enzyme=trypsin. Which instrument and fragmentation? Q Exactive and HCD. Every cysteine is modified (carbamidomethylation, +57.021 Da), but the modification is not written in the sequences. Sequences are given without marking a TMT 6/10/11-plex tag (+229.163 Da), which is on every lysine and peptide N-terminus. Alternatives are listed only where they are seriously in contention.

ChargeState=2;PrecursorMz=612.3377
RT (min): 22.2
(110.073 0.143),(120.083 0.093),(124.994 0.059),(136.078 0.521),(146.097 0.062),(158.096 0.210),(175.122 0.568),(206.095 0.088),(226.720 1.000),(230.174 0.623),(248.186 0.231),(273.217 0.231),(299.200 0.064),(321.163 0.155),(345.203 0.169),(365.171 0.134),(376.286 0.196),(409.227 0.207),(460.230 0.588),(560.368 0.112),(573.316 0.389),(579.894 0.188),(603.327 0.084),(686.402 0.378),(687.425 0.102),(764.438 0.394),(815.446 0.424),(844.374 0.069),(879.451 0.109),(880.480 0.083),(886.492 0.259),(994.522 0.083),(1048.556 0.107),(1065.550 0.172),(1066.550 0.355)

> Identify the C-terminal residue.
Arginine [R].

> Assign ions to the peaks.
136.078 (imm(Y)), 158.096 (y(1)-NH3), 175.122 (y(1)), 230.174 (intact tag), 321.163 (y(2)-NH3), 345.203 (b(1)), 409.227 (y(3)), 460.230 (b(2)), 573.316 (b(3)), 603.327 (precursor-H2O²⁺), 686.402 (b(4)), 764.438 (y(6)), 815.446 (b(5)), 886.492 (b(6))

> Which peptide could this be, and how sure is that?
DDILEAYR [99%]

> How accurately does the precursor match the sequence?
From the calculated m/z, 612.3271, an error of +17.3 ppm follows.

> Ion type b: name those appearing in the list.
b1, b2, b3, b4, b5 and b6.

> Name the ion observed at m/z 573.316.
Ion b(3) is the peak at m/z 573.316: the first 3 residues (DDI), charge 1+.